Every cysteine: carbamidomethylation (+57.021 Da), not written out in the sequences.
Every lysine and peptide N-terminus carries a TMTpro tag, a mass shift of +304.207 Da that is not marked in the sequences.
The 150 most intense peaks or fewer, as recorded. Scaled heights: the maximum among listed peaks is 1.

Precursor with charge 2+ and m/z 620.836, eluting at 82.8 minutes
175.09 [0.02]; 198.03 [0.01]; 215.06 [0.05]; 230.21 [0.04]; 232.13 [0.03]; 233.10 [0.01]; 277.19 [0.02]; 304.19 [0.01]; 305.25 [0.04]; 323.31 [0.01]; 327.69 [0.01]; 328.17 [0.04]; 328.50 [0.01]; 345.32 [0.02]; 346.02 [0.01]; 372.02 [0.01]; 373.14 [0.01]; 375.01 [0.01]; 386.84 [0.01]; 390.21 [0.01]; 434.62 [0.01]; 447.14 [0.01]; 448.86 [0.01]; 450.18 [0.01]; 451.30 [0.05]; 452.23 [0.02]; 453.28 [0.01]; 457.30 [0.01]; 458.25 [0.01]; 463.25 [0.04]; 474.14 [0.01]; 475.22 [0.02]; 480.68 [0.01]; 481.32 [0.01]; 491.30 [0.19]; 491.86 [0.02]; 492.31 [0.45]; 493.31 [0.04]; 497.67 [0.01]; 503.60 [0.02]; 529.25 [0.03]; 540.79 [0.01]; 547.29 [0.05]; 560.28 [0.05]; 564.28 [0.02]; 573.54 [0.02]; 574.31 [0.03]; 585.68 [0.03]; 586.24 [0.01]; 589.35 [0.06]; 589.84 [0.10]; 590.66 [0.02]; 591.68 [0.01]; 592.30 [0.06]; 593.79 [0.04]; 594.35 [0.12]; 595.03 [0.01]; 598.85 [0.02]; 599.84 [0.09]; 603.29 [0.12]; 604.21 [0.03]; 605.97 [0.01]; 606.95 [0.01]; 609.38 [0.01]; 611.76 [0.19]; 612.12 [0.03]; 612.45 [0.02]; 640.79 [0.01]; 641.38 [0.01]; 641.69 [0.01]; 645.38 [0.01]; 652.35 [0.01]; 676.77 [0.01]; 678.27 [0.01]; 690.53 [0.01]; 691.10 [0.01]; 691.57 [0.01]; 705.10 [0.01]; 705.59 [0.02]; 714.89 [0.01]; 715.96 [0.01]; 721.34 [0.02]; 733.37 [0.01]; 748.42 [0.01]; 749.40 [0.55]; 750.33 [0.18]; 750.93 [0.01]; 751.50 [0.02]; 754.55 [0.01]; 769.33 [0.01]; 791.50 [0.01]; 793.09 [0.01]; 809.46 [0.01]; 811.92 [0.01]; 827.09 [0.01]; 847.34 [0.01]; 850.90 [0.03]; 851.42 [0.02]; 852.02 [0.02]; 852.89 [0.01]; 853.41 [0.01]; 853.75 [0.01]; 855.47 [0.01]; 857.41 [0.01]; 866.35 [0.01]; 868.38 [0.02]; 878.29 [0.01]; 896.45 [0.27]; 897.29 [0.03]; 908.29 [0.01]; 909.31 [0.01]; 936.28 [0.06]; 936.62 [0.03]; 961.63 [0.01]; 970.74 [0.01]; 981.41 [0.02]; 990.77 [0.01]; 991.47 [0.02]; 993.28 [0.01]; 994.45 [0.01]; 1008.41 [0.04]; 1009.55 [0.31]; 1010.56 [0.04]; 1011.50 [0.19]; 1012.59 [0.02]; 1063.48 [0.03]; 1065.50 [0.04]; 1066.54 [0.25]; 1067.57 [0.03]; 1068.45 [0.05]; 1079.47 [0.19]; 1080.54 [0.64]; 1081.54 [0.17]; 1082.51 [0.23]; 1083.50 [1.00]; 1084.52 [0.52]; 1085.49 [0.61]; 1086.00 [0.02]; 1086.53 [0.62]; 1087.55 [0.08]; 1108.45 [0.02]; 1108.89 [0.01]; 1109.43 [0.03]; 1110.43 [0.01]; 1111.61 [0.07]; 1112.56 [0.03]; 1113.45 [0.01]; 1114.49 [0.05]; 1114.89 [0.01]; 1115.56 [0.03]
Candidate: WEEFLGR [firm, 99%]
Modifications: only the fixed ones
Molecular formula: C52[13C]7H86N12[15N]2O15
Theoretical neutral mass: 1239.6573 Da
Matched intensity: 29%
Backbone bonds with an ion: 5 of 6
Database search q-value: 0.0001
From protein: UvrABC system protein B (uvrB, A0A291Q5Z6)
Species: Streptomyces formicae
Marked peaks: b3 749.40, y4 492.31, b5 1009.55, b4 896.45, b6 1066.54, parent-H2O++ 611.76, b1 491.30, y5-H2O or b2-NH3 603.29, a2 592.30, y2-NH3 215.06, a1 463.25, y4 isotope 493.31, y3-NH3 328.17, b5 isotope 1010.56, b6 isotope 1067.57, y2 232.13, b4 isotope 897.29, y3 345.32

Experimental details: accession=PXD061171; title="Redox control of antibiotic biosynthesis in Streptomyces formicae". The sample was prepared from Streptomyces formicae. Sample details: material: whole-cell biomass; medium: SFM agar; time: 5 days growth. The peptides result from digestion with trypsin. Which instrument and fragmentation? Orbitrap Eclipse and CID. Low-resolution MS/MS; allow 0.5 m/z on fragment masses.